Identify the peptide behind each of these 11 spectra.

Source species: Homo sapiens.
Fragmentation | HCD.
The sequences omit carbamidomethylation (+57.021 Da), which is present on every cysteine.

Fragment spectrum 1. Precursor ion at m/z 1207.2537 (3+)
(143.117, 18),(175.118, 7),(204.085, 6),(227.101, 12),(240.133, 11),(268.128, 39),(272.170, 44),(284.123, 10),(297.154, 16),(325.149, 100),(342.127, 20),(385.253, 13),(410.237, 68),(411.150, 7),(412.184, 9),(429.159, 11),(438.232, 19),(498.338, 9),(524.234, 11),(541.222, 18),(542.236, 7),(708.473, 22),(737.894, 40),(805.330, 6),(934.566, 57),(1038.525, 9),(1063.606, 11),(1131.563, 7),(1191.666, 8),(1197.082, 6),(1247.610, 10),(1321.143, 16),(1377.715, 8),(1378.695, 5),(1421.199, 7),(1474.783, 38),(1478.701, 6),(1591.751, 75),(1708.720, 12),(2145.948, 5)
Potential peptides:
* [Gln->pyro-Glu]-QGVGIPEDSIFTMADRGECVPGEQEPEPILIPR - 99%
Formula: C157H247N41O53S2 | Precursor error: +1.6 ppm | Matched intensity: 90% | Bonds covered: 19 of 32 | Organism: Homo sapiens
Explained peaks: 175.12 y1 +R, 272.17 y2 +P, 385.25 y3 +I, 498.34 y4 +L, 708.47 y6 +PI, 934.57 y8 +PE, 1063.61 y9 +E, 1191.67 y10 +Q, 1474.78 y13 +PGE, 737.89 y13^2, 1038.53 y18^2, 1131.56 y20^2 +AD, 1197.08 y21^2 +M, 1247.61 y22^2 +T, 1321.14 y23^2 +F, 1421.20 y25^2 +SI, 1478.70 y26^2 +D, 1591.75 y28^2 +PE, 268.13 b3 +[Gln->pyro-Glu]-QGV, 325.15 b4 +G, 438.23 b5 +I, 2145.95 b20, 240.13 a3, 297.15 a4, 410.24 a5, 227.10 internal-PE, 284.12 internal-PGE, 342.13 internal-PED, 412.18 internal-PGEQ, 429.16 internal-PEDS, 541.22 internal-PGEQE

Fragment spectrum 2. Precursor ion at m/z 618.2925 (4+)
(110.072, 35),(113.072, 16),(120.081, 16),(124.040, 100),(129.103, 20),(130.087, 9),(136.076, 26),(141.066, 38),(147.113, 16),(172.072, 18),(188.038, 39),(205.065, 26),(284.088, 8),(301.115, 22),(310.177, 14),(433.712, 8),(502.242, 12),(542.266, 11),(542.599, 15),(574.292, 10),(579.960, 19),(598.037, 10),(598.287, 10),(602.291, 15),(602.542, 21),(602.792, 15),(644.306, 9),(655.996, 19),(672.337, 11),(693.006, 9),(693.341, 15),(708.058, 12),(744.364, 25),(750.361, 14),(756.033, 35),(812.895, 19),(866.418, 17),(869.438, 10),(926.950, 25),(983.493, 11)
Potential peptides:
* GM[Oxidation]GNEIDLHTVHFHGHSFQYK - 99%
Formula: C110H156N32O32S | Precursor error: +5.0 ppm | Matched intensity: 69% | Bonds covered: 12 of 20 | Organism: Homo sapiens
Explained peaks: 147.11 y1 +K, 310.18 y2 +Y, 672.34 y5 +SFQ, 866.42 y7 +GH, 433.71 y7^2, 502.24 y8^2 +H, 644.31 y10^2 +HF, 744.36 y12^2 +TV, 812.90 y13^2 +H, 542.27 y13^3, 869.44 y14^2 +L, 579.96 y14^3, 926.95 y15^2 +D, 983.49 y16^2 +I, 656.00 y16^3, 756.03 y19^3 +GNE, 205.07 b2 +GM[Oxidation], 129.10 y1-H2O, 130.09 y1-NH3, 141.07 b2-CH4SO, 602.29 parent-CH4SO^4, 172.07 internal-GN, 301.12 internal-GNE, 110.07 immonium H, 120.08 immonium F, 136.08 immonium Y, 542.60 y13^3 iso1, 602.54 parent-CH4SO^4 iso1, 602.79 parent-CH4SO^4 iso2

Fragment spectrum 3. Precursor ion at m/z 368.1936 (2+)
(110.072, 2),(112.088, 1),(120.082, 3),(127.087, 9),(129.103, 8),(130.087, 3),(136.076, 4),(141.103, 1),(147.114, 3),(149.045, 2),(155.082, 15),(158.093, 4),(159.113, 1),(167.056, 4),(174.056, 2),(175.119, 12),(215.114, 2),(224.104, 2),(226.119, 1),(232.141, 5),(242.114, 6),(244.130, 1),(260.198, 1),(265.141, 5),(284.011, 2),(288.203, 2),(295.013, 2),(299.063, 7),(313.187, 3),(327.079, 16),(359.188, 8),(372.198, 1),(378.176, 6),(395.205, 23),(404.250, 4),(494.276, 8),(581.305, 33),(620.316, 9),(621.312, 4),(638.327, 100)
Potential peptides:
* PGSVYGR - 99%
Formula: C32H50N10O10 | Precursor error: +2.0 ppm | Matched intensity: 77% | Bonds covered: 6 of 6 | Organism: Homo sapiens
Explained peaks: 175.12 y1 +R, 232.14 y2 +G, 395.21 y3 +Y, 494.28 y4 +V, 581.31 y5 +S, 638.33 y6 +G, 155.08 b2 +PG, 242.11 b3 +S, 158.09 y1-NH3, 215.11 y2-NH3, 378.18 y3-NH3, 620.32 y6-H2O, 224.10 b3-H2O, 127.09 a2, 359.19 parent-H2O^2, 226.12 internal-GSV-H2O, 244.13 internal-GSV, 112.09 immonium R-NH3, 136.08 immonium Y

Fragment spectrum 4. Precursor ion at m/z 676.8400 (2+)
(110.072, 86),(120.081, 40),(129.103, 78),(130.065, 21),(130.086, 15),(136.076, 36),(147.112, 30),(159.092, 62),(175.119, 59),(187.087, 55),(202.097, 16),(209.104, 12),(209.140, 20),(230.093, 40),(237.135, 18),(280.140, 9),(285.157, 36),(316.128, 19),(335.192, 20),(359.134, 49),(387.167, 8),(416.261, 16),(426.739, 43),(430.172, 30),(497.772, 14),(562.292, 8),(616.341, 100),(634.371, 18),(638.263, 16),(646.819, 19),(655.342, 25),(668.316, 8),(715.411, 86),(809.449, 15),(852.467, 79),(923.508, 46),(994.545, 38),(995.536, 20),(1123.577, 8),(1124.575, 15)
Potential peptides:
* [Carbamyl]-WEAAHVAEQLR - 99%
Formula: C59H89N19O18 | Precursor error: +1.6 ppm | Matched intensity: 65% | Bonds covered: 8 of 10
Explained peaks: 175.12 y1 +R, 416.26 y3 +QL, 616.34 y5 +AE, 715.41 y6 +V, 852.47 y7 +H, 426.74 y7^2, 923.51 y8 +A, 994.55 y9 +A, 497.77 y9^2, 1123.58 y10 +E, 562.29 y10^2, 230.09 b1 +[Carbamyl]-W, 359.13 b2 +E, 430.17 b3 +A, 638.26 b5 +AH, 202.10 a1, 668.32 parent-NH3^2, 209.10 internal-AH, 209.14 internal-HV-CO, 237.14 internal-HV, 280.14 internal-AAH, 110.07 immonium H, 159.09 immonium W

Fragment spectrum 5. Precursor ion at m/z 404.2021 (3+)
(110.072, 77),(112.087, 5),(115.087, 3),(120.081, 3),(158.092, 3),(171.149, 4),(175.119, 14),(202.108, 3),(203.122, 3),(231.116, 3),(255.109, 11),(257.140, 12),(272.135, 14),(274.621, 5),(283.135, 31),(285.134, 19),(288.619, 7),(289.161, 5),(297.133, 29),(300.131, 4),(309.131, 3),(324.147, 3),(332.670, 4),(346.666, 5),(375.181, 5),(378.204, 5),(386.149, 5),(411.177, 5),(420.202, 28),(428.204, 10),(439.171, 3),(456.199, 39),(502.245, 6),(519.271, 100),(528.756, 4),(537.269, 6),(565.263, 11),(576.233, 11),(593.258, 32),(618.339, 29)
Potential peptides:
* HFGNHVVMNR - 99%
Formula: C52H79N19O13S | Precursor error: +1.6 ppm | Matched intensity: 86% | Bonds covered: 8 of 9 | Organism: Homo sapiens
Explained peaks: 175.12 y1 +R, 289.16 y2 +N, 420.20 y3 +M, 519.27 y4 +V, 618.34 y5 +V, 378.20 y6^2 +H, 537.27 y9^2 +FGN, 285.13 b2 +HF, 456.20 b4 +GN, 593.26 b5 +H, 297.13 b5^2, 346.67 b6^2 +V, 158.09 y1-NH3, 272.14 y2-NH3, 502.25 y4-NH3, 528.76 y9-NH3^2, 324.15 b3-H2O, 439.17 b4-NH3, 576.23 b5-NH3, 288.62 b5-NH3^2, 257.14 a2, 428.20 a4, 565.26 a5, 203.12 internal-VM-CO, 231.12 internal-VM, 309.13 internal-GNH, 110.07 immonium H, 112.09 immonium R-NH3, 120.08 immonium F

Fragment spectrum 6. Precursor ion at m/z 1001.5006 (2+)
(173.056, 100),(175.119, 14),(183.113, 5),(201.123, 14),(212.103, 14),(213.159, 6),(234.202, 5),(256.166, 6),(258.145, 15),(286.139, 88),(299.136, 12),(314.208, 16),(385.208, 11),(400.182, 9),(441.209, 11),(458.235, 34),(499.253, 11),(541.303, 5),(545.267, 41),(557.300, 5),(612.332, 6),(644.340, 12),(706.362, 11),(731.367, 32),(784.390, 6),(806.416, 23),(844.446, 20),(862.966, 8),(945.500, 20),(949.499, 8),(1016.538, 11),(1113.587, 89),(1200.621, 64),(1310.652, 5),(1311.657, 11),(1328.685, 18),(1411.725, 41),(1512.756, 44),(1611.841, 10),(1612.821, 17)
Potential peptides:
* [Carbamyl]-GEIVMTQSPATLSVSPGER - 99%
Formula: C83H140N24O31S | Precursor error: +1.5 ppm | Matched intensity: 53% | Bonds covered: 11 of 18
Explained peaks: 175.12 y1 +R, 458.24 y4 +PGE, 545.27 y5 +S, 644.34 y6 +V, 731.37 y7 +S, 844.45 y8 +L, 945.50 y9 +T, 1016.54 y10 +A, 1113.59 y11 +P, 557.30 y11^2, 1200.62 y12 +S, 1328.69 y13 +Q, 441.21 y4-NH3, 1311.66 y13-NH3, 1411.73 y14-H2O, 706.36 y14-H2O^2, 183.11 internal-LS-H2O, 201.12 internal-LS, 213.16 internal-IV

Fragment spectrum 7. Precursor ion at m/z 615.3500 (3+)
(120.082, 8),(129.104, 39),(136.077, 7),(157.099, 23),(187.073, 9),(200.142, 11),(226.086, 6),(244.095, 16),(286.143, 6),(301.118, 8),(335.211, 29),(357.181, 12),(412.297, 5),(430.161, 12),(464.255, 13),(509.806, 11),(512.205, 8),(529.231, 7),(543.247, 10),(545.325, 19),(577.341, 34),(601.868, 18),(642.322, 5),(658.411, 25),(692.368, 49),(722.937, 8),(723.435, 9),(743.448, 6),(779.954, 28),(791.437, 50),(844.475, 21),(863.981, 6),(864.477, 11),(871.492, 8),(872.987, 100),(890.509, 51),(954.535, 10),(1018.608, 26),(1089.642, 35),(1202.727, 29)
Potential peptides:
* VGENEIIAKKLKIEQ[Deamidated]M - 99%
Formula: C81H142N20O26S | Precursor error: +8.5 ppm | Matched intensity: 72% | Bonds covered: 9 of 15 | Organism: Homo sapiens
Explained peaks: 890.51 y7, 1018.61 y8 +K, 509.81 y8^2, 1089.64 y9 +A, 545.33 y9^2, 1202.73 y10 +I, 601.87 y10^2, 658.41 y11^2 +I, 722.94 y12^2 +E, 779.95 y13^2 +N, 844.48 y14^2 +E, 872.99 y15^2 +G, 157.10 b2 +VG, 286.14 b3 +E, 529.23 b5 +NE, 642.32 b6 +I, 954.54 b9 +IAK, 863.98 y15-H2O^2, 864.48 y15-NH3^2, 512.21 b5-NH3, 129.10 a2, 187.07 internal-GE, 200.14 internal-AK, 226.09 internal-EN-H2O, 244.10 internal-EN, 301.12 internal-GEN, 357.18 internal-NEI, 430.16 internal-GENE, 723.44 y12^2 iso1

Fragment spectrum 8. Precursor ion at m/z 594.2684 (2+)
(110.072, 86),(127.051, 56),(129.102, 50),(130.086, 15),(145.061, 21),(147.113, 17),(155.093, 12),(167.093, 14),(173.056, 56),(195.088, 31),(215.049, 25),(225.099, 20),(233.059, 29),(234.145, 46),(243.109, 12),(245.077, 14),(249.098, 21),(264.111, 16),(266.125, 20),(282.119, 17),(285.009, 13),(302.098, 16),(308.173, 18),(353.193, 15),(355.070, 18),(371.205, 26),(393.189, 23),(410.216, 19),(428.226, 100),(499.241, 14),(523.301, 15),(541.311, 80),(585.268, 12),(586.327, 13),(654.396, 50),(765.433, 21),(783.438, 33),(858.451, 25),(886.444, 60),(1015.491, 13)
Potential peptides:
* DECELLGHSK - 90%
Formula: C48H78N14O19S | Precursor error: -5.5 ppm | Matched intensity: 62% | Bonds covered: 8 of 9 | Organism: Homo sapiens
Explained peaks: 147.11 y1 +K, 234.15 y2 +S, 371.21 y3 +H, 428.23 y4 +G, 541.31 y5 +L, 654.40 y6 +L, 783.44 y7 +E, 245.08 b2 +DE, 129.10 y1-H2O, 130.09 y1-NH3, 353.19 y3-H2O, 410.22 y4-H2O, 523.30 y5-H2O, 765.43 y7-H2O, 585.27 parent-H2O^2, 167.09 internal-GH-CO, 195.09 internal-GH, 225.10 internal-HS, 264.11 internal-GHS-H2O, 282.12 internal-GHS, 308.17 internal-LGH, 110.07 immonium H

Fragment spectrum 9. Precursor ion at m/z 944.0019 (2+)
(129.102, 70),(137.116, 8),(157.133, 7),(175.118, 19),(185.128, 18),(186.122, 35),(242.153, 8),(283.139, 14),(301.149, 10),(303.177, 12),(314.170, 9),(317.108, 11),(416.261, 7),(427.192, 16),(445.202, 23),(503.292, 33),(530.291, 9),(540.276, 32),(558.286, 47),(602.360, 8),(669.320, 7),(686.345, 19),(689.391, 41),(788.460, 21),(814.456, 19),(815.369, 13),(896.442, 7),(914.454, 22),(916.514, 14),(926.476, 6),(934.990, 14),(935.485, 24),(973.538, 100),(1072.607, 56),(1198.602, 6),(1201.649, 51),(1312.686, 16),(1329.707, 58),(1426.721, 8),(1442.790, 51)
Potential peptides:
* GSDGKLQEVGQVSVSLQR - 99%
Formula: C78H135N25O29 | Precursor error: +1.9 ppm | Matched intensity: 83% | Bonds covered: 15 of 17 | Organism: Homo sapiens
Explained peaks: 175.12 y1 +R, 303.18 y2 +Q, 416.26 y3 +L, 503.29 y4 +S, 602.36 y5 +V, 689.39 y6 +S, 788.46 y7 +V, 916.51 y8 +Q, 973.54 y9 +G, 1072.61 y10 +V, 1201.65 y11 +E, 1329.71 y12 +Q, 1442.79 y13 +L, 814.46 y15^2 +GK, 317.11 b4, 445.20 b5 +K, 558.29 b6 +L, 686.35 b7 +Q, 914.45 b9 +EV, 1198.60 b12 +GQV, 1312.69 y12-NH3, 427.19 b5-H2O, 540.28 b6-H2O, 669.32 b7-NH3, 896.44 b9-H2O, 530.29 a6, 934.99 parent-H2O^2, 935.49 parent-NH3^2, 186.12 internal-GK, 301.15 internal-DGK

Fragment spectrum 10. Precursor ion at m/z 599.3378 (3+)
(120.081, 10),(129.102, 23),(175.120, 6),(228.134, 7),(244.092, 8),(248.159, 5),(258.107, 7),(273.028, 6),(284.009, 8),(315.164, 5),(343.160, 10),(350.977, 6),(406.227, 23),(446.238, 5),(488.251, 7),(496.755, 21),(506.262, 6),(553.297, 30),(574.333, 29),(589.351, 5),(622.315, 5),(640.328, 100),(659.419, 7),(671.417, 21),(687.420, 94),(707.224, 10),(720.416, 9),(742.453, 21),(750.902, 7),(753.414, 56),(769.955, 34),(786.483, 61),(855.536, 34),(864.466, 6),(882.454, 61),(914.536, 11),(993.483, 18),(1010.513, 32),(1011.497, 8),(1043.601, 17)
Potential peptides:
* KLGFAGLVQEISFGTTK - 99%
Formula: C83H134N20O24 | Precursor error: +2.0 ppm | Matched intensity: 74% | Bonds covered: 9 of 16 | Organism: Homo sapiens
Explained peaks: 248.16 y2 +TK, 406.23 y4 +GT, 553.30 y5 +F, 640.33 y6 +S, 753.41 y7 +I, 882.45 y8 +E, 1010.51 y9 +Q, 574.33 b6, 687.42 b7 +L, 786.48 b8 +V, 914.54 b9 +Q, 1043.60 b10 +E, 129.10 y1-H2O, 622.32 y6-H2O, 993.48 y9-NH3, 496.76 y9-H2O^2, 659.42 a7, 228.13 internal-VQ, 258.11 internal-QE, 120.08 immonium F

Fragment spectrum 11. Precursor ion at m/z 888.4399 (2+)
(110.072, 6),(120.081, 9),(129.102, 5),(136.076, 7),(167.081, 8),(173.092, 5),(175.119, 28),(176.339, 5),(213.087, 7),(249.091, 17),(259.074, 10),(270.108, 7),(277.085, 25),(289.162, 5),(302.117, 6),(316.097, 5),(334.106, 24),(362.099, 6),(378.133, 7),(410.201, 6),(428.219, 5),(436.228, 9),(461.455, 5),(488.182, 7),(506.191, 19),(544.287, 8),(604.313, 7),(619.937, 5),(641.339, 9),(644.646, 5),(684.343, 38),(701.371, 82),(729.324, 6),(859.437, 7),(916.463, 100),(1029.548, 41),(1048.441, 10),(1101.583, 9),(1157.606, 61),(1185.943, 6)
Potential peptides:
* ATM[Oxidation]EGIGAIGGTPPAFNR - 99%
Formula: C76H122N22O25S | Precursor error: -1.1 ppm | Matched intensity: 80% | Bonds covered: 10 of 17 | Organism: Homo sapiens
Explained peaks: 175.12 y1 +R, 289.16 y2 +N, 436.23 y3 +F, 701.37 y6 +PPA, 859.44 y8 +GT, 916.46 y9 +G, 1029.55 y10 +I, 1157.61 y12 +GA, 173.09 b2 +AT, 506.19 b5 +M[Oxidation]EG, 684.34 y6-NH3, 302.12 b3-H2O, 488.18 b5-H2O, 729.32 b8-H2O, 249.09 internal-TM[Oxidation], 259.07 internal-M[Oxidation]E-H2O, 277.09 internal-M[Oxidation]E, 316.10 internal-M[Oxidation]EG-H2O, 334.11 internal-M[Oxidation]EG, 378.13 internal-TM[Oxidation]E, 120.08 immonium F